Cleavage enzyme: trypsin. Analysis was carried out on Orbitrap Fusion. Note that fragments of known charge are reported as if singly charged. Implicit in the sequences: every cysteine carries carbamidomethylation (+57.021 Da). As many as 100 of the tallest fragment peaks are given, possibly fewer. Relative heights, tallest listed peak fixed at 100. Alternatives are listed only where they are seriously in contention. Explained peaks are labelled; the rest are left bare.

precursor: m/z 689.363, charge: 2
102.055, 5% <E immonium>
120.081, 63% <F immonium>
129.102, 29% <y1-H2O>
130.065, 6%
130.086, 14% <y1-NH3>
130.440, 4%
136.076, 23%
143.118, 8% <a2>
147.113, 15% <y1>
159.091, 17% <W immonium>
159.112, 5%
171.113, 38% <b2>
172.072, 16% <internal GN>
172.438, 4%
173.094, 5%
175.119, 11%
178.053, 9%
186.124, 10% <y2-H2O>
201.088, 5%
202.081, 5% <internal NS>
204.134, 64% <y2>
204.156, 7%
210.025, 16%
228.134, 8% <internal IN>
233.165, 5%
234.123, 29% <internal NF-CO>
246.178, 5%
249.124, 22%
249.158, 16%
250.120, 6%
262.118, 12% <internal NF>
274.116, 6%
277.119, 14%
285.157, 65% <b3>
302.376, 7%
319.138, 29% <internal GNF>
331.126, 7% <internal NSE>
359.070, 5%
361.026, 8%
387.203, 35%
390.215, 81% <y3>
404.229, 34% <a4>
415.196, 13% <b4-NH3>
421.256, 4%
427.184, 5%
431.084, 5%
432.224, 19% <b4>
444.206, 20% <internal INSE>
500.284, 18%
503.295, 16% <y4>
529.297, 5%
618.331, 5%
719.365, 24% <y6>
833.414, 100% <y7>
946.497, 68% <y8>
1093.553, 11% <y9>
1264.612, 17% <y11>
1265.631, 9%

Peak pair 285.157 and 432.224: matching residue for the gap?
For a gap of 147.067, the match is phenylalanine (F), with residue mass 147.068.

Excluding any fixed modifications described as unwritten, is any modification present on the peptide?
No, none to report.

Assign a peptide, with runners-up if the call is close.
IGNFINSELWGK, 99%

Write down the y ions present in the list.
y1, y2, y3, y4, y6, y7, y8, y9 and y11.

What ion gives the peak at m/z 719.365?
The peak at m/z 719.365 is the ion y6, which here means the last 6 residues (SELWGK), charge 1+.

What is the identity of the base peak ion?
m/z 833.414: y7, the last 7 residues (NSELWGK), charge 1+.

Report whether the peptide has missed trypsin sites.
No missed cleavages.